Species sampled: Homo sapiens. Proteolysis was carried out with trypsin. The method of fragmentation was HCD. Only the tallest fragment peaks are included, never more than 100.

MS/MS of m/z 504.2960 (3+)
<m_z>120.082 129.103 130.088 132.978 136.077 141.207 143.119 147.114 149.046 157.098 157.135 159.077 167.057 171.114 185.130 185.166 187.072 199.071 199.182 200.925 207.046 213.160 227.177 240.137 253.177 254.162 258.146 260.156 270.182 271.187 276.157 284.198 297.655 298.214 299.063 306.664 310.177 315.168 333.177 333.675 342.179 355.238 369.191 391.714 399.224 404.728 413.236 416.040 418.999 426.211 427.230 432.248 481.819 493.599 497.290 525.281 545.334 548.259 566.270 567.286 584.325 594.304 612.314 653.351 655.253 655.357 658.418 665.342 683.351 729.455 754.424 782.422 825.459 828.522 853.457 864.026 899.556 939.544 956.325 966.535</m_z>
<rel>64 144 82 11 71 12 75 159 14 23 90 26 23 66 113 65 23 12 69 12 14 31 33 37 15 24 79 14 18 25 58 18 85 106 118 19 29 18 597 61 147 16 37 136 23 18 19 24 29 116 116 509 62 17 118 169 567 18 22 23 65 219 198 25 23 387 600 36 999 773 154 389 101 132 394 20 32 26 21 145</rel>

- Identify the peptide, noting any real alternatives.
  RPN(+0.98)GVSAVALLVGEK (99%)

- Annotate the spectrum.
  - 129.103: y_1-H2O
- 130.088: y_1-NH3
- 143.119: internal AV-CO
- 147.114: y_1
- 157.098: internal GV
- 157.135: internal AL-CO
- 159.077: internal SA
- 171.114: internal AV
- 185.130: internal AL
- 185.166: internal LV-CO
- 187.072: internal GE
- 199.182: internal LL-CO
- 213.160: internal LV
- 227.177: internal LL
- 254.162: b_2
- 258.146: y_2-H2O
- 270.182: internal LVG
- 276.157: y_2
- 284.198: internal VAL
- 297.655: b_6-H2O(2+)
- 298.214: internal ALL
- 306.664: b_6(2+)
- 315.168: y_3-H2O
- 333.177: y_3
- 342.179: b_7(2+)
- 355.238: internal AVAL
- 369.191: b_3
- 391.714: b_8(2+)
- 399.224: internal LVGE
- 426.211: b_4
- 427.230: b_9(2+)
- 432.248: y_4
- 525.281: b_5
- 545.334: y_5
- 594.304: b_6-H2O
- 612.314: b_6
- 655.357: a_7
- 658.418: y_6
- 665.342: b_7-H2O
- 683.351: b_7
- 729.455: y_7
- 754.424: a_8
- 782.422: b_8
- 825.459: a_9
- 828.522: y_8
- 853.457: b_9
- 899.556: y_9
- 966.535: b_10

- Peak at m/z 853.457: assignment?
  m/z 853.457 corresponds to b_9, i.e. the first 9 residues (RPNGVSAVA), charge 1+.

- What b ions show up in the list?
  b2, b3, b4, b5, b6, b7, b8, b9 and b10.